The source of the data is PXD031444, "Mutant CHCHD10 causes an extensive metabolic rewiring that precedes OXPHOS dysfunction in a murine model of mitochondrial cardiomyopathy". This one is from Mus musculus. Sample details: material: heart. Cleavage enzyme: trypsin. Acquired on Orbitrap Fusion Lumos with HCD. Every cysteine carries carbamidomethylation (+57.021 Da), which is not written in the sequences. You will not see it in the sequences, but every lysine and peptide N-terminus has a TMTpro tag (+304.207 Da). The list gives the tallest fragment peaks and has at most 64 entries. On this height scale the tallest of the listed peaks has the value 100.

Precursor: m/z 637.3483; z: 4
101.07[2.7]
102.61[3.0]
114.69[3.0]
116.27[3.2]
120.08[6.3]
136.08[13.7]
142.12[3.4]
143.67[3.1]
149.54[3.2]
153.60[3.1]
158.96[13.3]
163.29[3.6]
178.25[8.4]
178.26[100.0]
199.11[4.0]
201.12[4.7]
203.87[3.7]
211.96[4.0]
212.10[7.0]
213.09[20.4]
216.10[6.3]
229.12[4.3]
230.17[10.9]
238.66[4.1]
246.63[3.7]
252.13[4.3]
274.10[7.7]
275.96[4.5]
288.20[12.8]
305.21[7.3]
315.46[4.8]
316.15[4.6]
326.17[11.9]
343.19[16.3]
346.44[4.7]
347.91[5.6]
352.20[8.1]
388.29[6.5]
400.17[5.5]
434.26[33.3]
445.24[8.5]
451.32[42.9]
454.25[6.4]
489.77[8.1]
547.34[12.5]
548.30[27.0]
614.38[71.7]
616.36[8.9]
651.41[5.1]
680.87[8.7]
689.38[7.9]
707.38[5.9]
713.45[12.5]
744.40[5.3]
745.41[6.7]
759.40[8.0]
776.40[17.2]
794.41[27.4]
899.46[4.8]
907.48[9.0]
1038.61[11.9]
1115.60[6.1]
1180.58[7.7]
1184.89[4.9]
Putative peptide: ELCSLASDLSQPDLVYK (prob. 99%)
Modifications: only the fixed ones; Chemical formula: C100[13C]14H186N22[15N]4O36S; Explained intensity: 42%; Bond coverage: 10 of 16; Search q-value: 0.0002; Species: Mus musculus; Precursor neutral mass: 2545.364 Da; Order not shown by the fragments: A6-D8, L9-Q11, P12-L14
Fragment ions:
614.38: y(2)
451.32: y(1)
434.26: b(1)
794.41: b(4)
776.40: b(4)-18
136.08: imm Y
713.45: y(3)
547.34: b(2)
326.17: int. PDL
1038.61: y(6)
907.48: b(5)
1180.58: b(8)
274.10: int. ASD
305.21: whole tag
707.38: b(3)
316.15: int. SDL
101.07: imm Q